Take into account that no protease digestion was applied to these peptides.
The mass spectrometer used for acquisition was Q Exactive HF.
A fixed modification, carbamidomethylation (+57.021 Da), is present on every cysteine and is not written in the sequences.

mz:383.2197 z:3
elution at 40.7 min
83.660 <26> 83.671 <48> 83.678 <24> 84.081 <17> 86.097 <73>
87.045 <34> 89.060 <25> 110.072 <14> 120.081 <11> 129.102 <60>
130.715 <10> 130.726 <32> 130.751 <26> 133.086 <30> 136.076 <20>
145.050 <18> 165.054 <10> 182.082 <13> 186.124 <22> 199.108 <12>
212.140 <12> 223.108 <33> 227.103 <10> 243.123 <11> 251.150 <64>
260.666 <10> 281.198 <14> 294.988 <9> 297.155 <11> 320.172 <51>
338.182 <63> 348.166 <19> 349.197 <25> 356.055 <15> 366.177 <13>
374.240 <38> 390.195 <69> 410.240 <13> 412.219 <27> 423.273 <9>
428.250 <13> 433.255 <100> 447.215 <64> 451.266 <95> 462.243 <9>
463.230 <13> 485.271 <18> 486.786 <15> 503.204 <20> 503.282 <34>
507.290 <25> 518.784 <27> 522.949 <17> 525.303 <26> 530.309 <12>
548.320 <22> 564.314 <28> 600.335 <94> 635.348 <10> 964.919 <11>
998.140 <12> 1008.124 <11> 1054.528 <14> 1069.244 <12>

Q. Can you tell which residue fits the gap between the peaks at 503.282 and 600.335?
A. A residue mass of 97.053, that of proline (P), matches the observed gap of 97.053.

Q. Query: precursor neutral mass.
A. 1146.637 Da. Working: subtract the proton mass 1.00728 from the m/z, then multiply by 3.

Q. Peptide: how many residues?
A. The peptide is 11 residues long.

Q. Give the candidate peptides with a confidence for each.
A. IHSLPPEGKLG (99%)

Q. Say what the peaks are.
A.
433.26  b4-H2O
451.27  b4
600.34  y6
86.10  immonium L/I
251.15  b2
338.18  b3
320.17  b3-H2O
374.24  y4
503.28  y5
412.22  int. PEGK
525.30  int. PEGKL
349.20  y7++
548.32  b5
186.12  int. GK
485.27  y5-H2O
84.08  immonium K-NH3
110.07  immonium H
428.25  int. EGKL
530.31  b5-H2O
199.11  int. PE-CO
227.10  int. PE
423.27  a4

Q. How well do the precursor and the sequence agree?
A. We calculate m/z 383.2205, so the error is -2.1 ppm.

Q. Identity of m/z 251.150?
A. m/z 251.150 is labelled b2, which refers to the first 2 residues (IH), charge 1+.

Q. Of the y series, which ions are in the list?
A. y4, y5, y6 and y7.